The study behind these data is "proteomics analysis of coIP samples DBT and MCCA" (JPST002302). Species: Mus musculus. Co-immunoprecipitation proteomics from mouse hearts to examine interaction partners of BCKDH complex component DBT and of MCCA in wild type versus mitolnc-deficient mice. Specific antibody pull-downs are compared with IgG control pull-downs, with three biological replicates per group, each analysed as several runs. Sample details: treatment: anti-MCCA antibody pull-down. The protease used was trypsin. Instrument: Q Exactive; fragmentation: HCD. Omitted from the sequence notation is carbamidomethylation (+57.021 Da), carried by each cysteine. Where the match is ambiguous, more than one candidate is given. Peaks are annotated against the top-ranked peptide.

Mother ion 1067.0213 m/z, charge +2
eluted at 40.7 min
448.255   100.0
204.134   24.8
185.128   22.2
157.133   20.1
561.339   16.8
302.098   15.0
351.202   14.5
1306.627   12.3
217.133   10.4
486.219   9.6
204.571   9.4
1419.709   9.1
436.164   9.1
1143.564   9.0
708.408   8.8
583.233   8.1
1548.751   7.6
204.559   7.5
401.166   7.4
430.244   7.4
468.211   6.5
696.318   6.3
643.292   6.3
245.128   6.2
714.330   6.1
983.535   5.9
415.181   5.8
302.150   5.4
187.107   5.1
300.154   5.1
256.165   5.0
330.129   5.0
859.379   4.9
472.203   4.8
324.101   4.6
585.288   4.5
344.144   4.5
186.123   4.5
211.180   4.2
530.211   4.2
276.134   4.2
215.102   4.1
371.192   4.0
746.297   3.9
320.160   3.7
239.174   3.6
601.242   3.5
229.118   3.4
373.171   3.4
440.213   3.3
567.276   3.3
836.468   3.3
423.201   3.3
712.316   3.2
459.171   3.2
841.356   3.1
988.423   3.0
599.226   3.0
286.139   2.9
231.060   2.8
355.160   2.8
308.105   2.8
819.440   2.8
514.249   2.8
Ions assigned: 204.134 (y2+ +GK), 351.202 (y3+ +F), 448.255 (y4+ +P), 561.339 (y5+ +L), 708.408 (y6+ +F), 836.468 (y7+ +Q), 983.535 (y8+ +F), 1143.564 (y9+ +C), 1306.627 (y10+ +Y), 1419.709 (y11+ +L), 1548.751 (y12+ +E), 185.128 (b2+ +AL), 256.165 (b3+ +A), 371.192 (b4+ +D), 486.219 (b5+ +D), 585.288 (b6+ +V), 714.330 (b7+ +E), 186.123 (y2-H2O+), 187.107 (y2-NH3+), 430.244 (y4-H2O+), 819.440 (y7-NH3+), 468.211 (b5-H2O+), 567.276 (b6-H2O+), 696.318 (b7-H2O+), 157.133 (a2+), 215.102 (internal DV), 217.133 (internal PF-CO), 229.118 (internal VE), 231.060 (internal DD), 245.128 (internal PF), 276.134 (internal FQ), 300.154 (internal LAD), 302.098 (internal ADD), 302.150 (internal PFG), 308.105 (internal CF), 324.101 (internal YC), 330.129 (internal DDV), 344.144 (internal DVE), 401.166 (internal ADDV), 415.181 (internal LADD), 423.201 (internal FQF), 436.164 (internal CFQ), 459.171 (internal DDVE), 583.233 (internal CFQF), 599.226 (internal YCFQ)
Proposed peptide: ALADDVELYCFQFLPFGK
Estimated probability: 99%
Modifications: only the fixed ones; Theoretical neutral mass: 2132.0289 Da; Explained intensity: 84%; Cleavages seen: 15 of 17; From protein: Carnitine O-palmitoyltransferase 1, muscle isoform (Cpt1b, Q924X2); Species: Mus musculus; Observed mass: 2132.028 Da; Order not fixed by the main ion series: A1-L2, G17-K18